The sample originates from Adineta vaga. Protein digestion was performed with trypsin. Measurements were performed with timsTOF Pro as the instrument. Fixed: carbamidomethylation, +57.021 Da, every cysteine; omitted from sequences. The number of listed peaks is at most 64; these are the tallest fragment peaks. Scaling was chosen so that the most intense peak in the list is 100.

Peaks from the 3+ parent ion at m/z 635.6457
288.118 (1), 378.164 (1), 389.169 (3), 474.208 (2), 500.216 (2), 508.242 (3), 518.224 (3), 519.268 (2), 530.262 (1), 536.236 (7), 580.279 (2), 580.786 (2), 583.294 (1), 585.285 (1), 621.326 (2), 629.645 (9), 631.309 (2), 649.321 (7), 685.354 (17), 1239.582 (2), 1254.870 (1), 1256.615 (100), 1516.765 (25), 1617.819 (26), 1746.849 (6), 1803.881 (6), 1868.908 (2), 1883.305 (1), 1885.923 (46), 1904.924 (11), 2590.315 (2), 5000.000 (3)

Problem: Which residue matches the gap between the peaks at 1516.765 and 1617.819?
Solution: Gap 101.054: threonine (T), residue mass 101.048.

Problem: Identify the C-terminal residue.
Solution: R = arginine.

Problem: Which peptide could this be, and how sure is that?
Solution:
1. TGETFIPGSQRPDGTWR - high, 99%

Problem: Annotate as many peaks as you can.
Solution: 519.268 = y4, 580.279 = y10++, 1256.615 = y11, 685.354 = y12++, 1516.765 = y13, 1617.819 = y14, 1746.849 = y15, 1803.881 = y16, 288.118 = b3, 389.169 = b4, 536.236 = b5, 649.321 = b6, 1239.582 = y11-NH3, 518.224 = b5-H2O, 631.309 = b6-H2O, 508.242 = a5, 621.326 = a6, 629.645 = precursor-H2O+++, 1904.924 = precursor, 378.164 = internal-ETF

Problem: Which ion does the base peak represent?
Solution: m/z 1256.615 represents y11, namely the last 11 residues (PGSQRPDGTWR), charge 1+.

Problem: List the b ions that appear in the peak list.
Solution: b3, b4, b5 and b6.